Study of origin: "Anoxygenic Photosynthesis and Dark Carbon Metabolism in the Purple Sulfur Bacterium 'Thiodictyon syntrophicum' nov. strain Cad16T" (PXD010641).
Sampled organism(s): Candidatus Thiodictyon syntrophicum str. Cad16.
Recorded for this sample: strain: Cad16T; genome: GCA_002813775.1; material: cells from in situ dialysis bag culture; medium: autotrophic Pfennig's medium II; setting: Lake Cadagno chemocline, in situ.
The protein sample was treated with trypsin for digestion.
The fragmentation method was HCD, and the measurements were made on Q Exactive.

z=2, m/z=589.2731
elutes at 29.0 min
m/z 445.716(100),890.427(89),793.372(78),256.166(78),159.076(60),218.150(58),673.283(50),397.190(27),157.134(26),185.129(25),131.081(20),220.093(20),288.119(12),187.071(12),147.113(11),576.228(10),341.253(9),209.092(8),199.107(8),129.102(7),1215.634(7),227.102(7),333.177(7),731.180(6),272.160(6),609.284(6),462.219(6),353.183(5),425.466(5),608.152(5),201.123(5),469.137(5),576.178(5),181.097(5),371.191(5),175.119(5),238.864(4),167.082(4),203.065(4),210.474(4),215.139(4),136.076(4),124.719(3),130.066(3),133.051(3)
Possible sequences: {"TGEPPSFEDAK": 0.99}
Molecular formula: C51H76N12O20
Error: +1.5 ppm
Intensity explained: 70%
Cleavages seen: 8 of 10
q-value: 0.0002
Source protein: peptidylprolyl isomerase (THSYN_19480, A0A2K8UCW5)
Precursor neutral mass: 1176.532 Da
Identified fragments: 147.113 is y1 | 218.150 is y2 | 333.177 is y3 | 462.219 is y4 | 609.284 is y5 | 793.372 is y7 | 397.190 is y7++ | 890.427 is y8 | 445.716 is y8++ | 159.076 is b2 | 288.119 is b3 | 129.102 is y1-H2O | 201.123 is y2-NH3 | 131.081 is a2 | 187.071 is GE internal | 199.107 is EP-CO internal | 209.092 is EP-H2O internal | 227.102 is EP internal | 576.228 is PSFED internal | 673.283 is PPSFED internal